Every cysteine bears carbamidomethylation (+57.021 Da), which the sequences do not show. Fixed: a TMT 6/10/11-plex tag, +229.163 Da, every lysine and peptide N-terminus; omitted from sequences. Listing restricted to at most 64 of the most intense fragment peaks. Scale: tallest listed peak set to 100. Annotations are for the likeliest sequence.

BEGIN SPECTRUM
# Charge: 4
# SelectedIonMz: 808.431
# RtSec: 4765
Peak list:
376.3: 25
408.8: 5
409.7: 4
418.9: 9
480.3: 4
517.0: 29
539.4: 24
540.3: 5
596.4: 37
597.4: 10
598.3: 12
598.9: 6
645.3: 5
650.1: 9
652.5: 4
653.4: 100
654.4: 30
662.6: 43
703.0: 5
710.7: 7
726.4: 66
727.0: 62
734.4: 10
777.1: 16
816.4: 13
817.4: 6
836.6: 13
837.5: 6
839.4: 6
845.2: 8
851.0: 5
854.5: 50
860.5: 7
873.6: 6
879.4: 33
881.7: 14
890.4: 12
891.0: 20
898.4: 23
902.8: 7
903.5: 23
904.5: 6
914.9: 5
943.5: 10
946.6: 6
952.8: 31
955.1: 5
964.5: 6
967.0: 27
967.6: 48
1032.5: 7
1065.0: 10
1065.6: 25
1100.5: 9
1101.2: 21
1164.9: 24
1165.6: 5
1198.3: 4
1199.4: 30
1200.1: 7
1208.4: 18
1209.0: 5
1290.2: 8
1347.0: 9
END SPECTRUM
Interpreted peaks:
m/z 376.3: y1+
m/z 408.8: y5++
m/z 418.9: b6++
m/z 480.3: b2+
m/z 517.0: b8++
m/z 539.4: y2+
m/z 540.3: y2+ isotope
m/z 596.4: y3+
m/z 597.4: y3+ isotope
m/z 598.3: b9++
m/z 650.1: y10++
m/z 653.4: y4+
m/z 654.4: y4+ isotope
m/z 662.6: b10++
m/z 726.4: b11++
m/z 816.4: y5+
m/z 817.4: y5+ isotope
m/z 836.6: b6+
m/z 837.5: b6+ isotope
m/z 881.7: y14-H2O++
m/z 890.4: y14++
m/z 903.5: y6+
m/z 904.5: y6+ isotope
m/z 967.0: b15++
m/z 1032.5: b8+
m/z 1065.0: b17++
m/z 1100.5: b18++ or y17++
m/z 1164.9: b19++
m/z 1198.3: y19++
m/z 1199.4: b20-H2O++
m/z 1208.4: b20++
m/z 1347.0: b23++
Assignment: HIPTSAPVYQQPQQQPVAQSYGGYK
Match confidence: 99%
Modifications: only the fixed ones
Monoisotopic mass: 3229.6926 Da
Explained intensity: 58%
Bond coverage: 14 of 24
Protein's organism: Homo sapiens
Cleavage: one end was not made by the enzyme

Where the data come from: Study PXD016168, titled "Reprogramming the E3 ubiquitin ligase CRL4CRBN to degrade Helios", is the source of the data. Sample organism: Homo sapiens. Recorded for this sample: run type: fraction series; strain: Jurkat; material: cells; health: T-cell acute lymphoblastic leukemia cell line; time: 4 hours; tmt channels: vehicle (DMSO) x3, ALV1 1 µM, ALV2 1 µM; fraction: 4. Protease: trypsin. Fragmentation: CID; instrument: Orbitrap Fusion Lumos. Expect fragment mass errors of up to 0.5 m/z.